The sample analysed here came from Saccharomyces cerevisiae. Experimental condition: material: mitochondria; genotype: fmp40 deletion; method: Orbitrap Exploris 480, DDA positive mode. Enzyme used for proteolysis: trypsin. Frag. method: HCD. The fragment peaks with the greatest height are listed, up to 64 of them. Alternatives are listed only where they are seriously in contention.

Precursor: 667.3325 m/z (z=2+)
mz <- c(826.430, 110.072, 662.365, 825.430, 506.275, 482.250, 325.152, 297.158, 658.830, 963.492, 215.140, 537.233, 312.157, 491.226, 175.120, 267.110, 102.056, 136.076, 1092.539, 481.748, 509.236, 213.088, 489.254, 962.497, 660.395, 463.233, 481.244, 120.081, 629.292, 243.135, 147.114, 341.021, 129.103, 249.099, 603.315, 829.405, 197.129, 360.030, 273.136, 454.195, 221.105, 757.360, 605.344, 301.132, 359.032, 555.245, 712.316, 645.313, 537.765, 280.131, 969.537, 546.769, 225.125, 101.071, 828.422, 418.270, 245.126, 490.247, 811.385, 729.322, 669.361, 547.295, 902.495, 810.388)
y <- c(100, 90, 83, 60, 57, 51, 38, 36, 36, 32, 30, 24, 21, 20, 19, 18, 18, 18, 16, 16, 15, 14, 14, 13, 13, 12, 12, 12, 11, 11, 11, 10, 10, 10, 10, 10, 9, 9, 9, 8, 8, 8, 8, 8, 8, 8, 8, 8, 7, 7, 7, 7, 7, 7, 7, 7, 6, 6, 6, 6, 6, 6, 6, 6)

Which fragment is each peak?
{"175.120": "y(1) +R", "506.275": "y(4) +PFS", "605.344": "y(5) +V", "662.365": "y(6) +G", "825.430": "y(7) +Y", "962.497": "y(8) +H", "481.748": "y(8)++", "243.135": "b(2) +EL", "509.236": "b(4) +EH", "729.322": "b(6) +YG", "245.126": "y(2)-NH3", "225.125": "b(2)-H2O", "491.226": "b(4)-H2O", "810.388": "b(7)-H2O", "102.056": "a(1)", "215.140": "a(2)", "481.244": "a(4)", "197.129": "internal-VP", "249.099": "internal-EH-H2O", "267.110": "internal-EH", "273.136": "internal-HY-CO", "301.132": "internal-HY", "110.072": "imm H", "120.081": "imm F", "136.076": "imm Y"}

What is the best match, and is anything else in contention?
ELEHYGVPFSR
Match probability: 0.99